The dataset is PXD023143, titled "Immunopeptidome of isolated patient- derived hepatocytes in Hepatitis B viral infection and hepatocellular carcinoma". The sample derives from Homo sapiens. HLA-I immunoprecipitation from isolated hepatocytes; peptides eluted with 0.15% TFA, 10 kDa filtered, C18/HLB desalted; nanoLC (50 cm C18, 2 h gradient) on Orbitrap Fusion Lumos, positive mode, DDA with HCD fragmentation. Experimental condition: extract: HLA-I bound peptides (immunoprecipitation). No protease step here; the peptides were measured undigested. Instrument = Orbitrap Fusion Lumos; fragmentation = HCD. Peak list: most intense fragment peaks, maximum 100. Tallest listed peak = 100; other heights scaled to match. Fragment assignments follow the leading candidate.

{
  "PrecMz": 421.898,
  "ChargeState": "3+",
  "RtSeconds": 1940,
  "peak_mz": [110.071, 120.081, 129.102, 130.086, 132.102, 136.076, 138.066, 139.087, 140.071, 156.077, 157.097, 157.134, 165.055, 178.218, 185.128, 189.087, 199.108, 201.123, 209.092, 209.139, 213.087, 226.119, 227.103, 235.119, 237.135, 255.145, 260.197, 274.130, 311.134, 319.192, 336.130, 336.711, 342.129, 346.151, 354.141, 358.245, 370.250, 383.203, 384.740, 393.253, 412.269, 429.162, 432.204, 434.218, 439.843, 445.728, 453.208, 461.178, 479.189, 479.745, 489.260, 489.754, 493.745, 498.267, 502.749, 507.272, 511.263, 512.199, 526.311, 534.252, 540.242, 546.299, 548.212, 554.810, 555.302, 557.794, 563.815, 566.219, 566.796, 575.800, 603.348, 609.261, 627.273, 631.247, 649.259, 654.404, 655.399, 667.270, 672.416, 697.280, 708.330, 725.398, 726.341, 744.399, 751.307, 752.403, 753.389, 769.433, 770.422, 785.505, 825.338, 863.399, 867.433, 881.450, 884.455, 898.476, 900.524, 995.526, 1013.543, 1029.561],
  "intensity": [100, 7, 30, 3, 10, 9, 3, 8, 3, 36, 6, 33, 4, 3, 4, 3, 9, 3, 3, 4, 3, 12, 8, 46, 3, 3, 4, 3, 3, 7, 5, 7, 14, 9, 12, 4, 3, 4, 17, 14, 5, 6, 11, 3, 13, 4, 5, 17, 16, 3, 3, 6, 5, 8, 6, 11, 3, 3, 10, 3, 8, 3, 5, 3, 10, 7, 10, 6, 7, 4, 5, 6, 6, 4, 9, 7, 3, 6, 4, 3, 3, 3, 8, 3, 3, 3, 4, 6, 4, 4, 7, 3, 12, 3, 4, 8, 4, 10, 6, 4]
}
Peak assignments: 132.102 is y1 +L, 260.197 is y2 +K, 672.416 is y6, 336.711 is y6 2+, 785.505 is y7 +L, 393.253 is y7 2+, 900.524 is y8 +D, 1029.561 is y9 +E, 563.815 is y10 2+ +P, 235.119 is b2 +HP, 479.189 is b4 +ED, 445.728 is b8 2+, 502.749 is b9 2+ +N, 566.796 is b10 2+ +K, 384.740 is y7-NH3 2+, 554.810 is y10-H2O 2+, 555.302 is y10-NH3 2+, 346.151 is b3-H2O, 461.178 is b4-H2O, 493.745 is b9-H2O 2+, 557.794 is b10-H2O 2+, 342.129 is internal-PED, 412.269 is internal-LRAA, 110.071 is H immonium
Match: HPEDLRAANKL [almost certain]
PTMs: none
Elemental formula: C54H90N18O17
Monoisotopic mass: 1262.6731 Da
Matched intensity: 40%
Backbone bonds with an ion: 8 of 10
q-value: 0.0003
Taxon: Homo sapiens
Measured neutral mass: 1262.672 Da